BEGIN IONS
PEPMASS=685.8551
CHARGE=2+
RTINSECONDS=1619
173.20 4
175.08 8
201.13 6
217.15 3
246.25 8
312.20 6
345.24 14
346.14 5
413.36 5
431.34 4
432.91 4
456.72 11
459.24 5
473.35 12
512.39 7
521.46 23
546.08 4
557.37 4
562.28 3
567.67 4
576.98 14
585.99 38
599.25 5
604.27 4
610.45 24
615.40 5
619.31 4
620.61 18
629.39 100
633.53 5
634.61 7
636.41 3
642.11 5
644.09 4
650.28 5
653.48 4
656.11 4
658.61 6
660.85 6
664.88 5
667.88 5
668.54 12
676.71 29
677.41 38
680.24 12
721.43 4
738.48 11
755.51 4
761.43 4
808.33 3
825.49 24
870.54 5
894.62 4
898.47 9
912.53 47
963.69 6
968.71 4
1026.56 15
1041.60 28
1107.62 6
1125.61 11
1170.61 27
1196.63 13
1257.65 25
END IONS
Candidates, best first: {"ISEESSQHKVAR": "almost certain, 99%"}
Precursor mass error: +0.5 ppm
Explained intensity: 73%
Cleavages seen: 11 of 11
From protein: Spectrin beta chain (SPTB, A0ABM5F7S3)
Location: 2085-2096
Organism: Pogona vitticeps
Neutral mass: 1369.696 Da
Residues the ladder does not order: none
Assignments:
- 175.08: y1 +R
- 246.25: y2 +A
- 345.24: y3 +V
- 473.35: y4 +K
- 610.45: y5 +H
- 738.48: y6 +Q
- 825.49: y7 +S
- 413.36: y7^2+
- 912.53: y8 +S
- 456.72: y8^2+
- 1041.60: y9 +E
- 521.46: y9^2+
- 1170.61: y10 +E
- 585.99: y10^2+
- 1257.65: y11 +S
- 629.39: y11^2+
- 201.13: b2 +IS
- 459.24: b4 +EE
- 761.43: b7 +SSQ
- 898.47: b8 +H
- 1026.56: b9 +K
- 1125.61: b10 +V
- 1196.63: b11 +A
- 721.43: y6-17
- 894.62: y8-18
- 576.98: y10-18^2+
- 312.20: b3-18
- 615.40: b6-18
- 1107.62: b10-18
- 173.20: a2
- 431.34: a4
- 676.71: p-18^2+

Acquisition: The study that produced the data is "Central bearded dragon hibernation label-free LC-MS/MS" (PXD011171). This sample is of Pogona vitticeps origin. The sample was digested using trypsin. The measurements were made on Orbitrap Fusion Lumos. Fragment tolerance: 0.5 m/z.